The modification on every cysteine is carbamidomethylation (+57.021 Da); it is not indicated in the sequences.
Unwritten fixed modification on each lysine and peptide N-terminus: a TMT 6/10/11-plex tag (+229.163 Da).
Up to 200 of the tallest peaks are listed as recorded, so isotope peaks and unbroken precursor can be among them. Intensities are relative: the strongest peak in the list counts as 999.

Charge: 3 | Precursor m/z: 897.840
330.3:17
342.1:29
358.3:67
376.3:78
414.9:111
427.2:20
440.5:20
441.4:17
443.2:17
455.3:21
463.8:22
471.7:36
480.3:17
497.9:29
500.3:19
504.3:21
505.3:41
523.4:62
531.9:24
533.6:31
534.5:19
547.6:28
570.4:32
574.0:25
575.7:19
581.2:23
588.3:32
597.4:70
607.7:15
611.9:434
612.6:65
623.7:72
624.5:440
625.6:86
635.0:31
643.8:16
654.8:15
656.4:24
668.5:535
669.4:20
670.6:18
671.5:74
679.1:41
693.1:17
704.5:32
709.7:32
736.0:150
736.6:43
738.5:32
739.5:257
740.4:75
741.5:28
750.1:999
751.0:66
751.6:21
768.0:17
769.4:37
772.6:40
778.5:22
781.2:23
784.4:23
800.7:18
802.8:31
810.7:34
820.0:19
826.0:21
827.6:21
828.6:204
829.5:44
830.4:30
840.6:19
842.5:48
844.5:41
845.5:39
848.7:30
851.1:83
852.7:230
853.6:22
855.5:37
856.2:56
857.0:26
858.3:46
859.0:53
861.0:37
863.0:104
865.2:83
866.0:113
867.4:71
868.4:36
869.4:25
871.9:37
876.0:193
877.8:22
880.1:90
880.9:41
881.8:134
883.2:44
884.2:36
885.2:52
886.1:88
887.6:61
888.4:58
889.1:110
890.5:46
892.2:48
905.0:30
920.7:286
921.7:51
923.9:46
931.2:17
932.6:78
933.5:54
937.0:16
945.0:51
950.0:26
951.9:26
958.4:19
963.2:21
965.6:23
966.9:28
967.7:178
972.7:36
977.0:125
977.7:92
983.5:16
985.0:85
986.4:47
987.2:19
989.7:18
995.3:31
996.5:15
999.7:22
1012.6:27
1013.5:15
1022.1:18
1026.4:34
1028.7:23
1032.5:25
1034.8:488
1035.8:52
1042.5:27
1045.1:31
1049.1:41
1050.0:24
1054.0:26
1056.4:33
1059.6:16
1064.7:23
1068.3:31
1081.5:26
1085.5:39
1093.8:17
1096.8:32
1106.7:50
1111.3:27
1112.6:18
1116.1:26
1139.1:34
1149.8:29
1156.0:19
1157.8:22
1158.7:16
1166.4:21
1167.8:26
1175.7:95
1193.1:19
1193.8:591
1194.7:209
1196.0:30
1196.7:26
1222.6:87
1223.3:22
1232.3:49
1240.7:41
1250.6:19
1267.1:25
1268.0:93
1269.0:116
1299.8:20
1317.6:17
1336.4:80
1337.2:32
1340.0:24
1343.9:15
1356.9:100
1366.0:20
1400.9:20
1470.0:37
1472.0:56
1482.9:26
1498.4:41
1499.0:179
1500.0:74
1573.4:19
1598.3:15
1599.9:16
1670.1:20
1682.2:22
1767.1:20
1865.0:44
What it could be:
1) QLKPPAELYPEDIN[Deamidated]TFK | 99%
Mods: deamidation on N14
Molecular formula: C117[13C]12H202N23[15N]3O35
Monoisotopic mass: 2690.5140 Da
Bonds covered: 13 of 16
Protein match: MICOS complex subunit Mic60 (Immt, Q8CAQ8)
Organism: Mus musculus
Neutral mass: 2690.498 Da
Order not fixed by the main ion series: P5-E7, P10-E11
Peak labels:
750.1 b9++
1193.8 y8
668.5 b8++
1034.8 b14++
624.5 y3
611.9 b7++
920.7 b12++
739.5 y4
852.7 y5
1194.7 y8 iso1
828.6 b3
1499.0 b9
967.7 y6
977.0 b13++
414.9 b3++
863.0 b11++
1356.9 y9
1175.7 y8-H2O
625.6 y3 iso1
932.6 y14++
376.3 y1
740.4 y4 iso1
1500.0 b9 iso1
358.3 b1
523.4 y2
829.5 b3 iso1
810.7 b3-H2O
1111.3 y15++
1167.8 y16++
853.6 y5 iso1
1767.1 y13

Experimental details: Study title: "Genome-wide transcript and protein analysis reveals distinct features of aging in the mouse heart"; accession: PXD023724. The specimen is from Mus musculus. Digestion of the proteins employed trypsin. MS2 spectra: CID, acquired on Orbitrap Fusion. Expect fragment mass errors of up to 0.5 m/z.